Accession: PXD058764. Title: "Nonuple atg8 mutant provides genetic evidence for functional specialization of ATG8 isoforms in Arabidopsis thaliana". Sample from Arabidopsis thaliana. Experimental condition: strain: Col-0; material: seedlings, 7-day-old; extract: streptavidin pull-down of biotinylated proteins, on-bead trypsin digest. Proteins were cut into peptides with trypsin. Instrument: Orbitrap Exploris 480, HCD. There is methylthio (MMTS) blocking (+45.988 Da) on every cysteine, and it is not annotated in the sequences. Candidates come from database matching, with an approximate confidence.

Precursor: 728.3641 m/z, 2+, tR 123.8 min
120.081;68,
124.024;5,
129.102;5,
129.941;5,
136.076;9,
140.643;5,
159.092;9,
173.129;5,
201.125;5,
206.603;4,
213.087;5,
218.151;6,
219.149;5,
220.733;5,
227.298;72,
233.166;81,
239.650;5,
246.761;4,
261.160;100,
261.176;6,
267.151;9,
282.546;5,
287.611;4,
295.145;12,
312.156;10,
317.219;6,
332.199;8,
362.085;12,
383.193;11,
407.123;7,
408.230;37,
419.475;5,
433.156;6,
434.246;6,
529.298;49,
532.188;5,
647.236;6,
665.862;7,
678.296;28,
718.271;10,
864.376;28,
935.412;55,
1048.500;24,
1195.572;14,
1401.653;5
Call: IFFIAWCPDVAK
Est. probability: 99%
Molecular formula: C71H102N14O15S2
Mass error: +3.2 ppm
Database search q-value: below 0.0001
Peak identities: {"261.160": "b2+", "233.166": "a2+", "120.081": "imm F", "935.412": "y8+", "529.298": "y5+", "408.230": "b3+", "864.376": "y7+", "678.296": "y6+", "1048.500": "y9+", "1195.572": "y10+", "362.085": "CPD internal", "295.145": "FF internal", "383.193": "PDVA internal", "312.156": "PDV internal", "267.151": "FF-CO internal", "159.092": "imm W", "332.199": "FIA internal", "407.123": "AWC internal", "317.219": "y3+", "218.151": "y2+", "213.087": "PD internal", "129.102": "y1-H2O+", "201.125": "y2-NH3+"}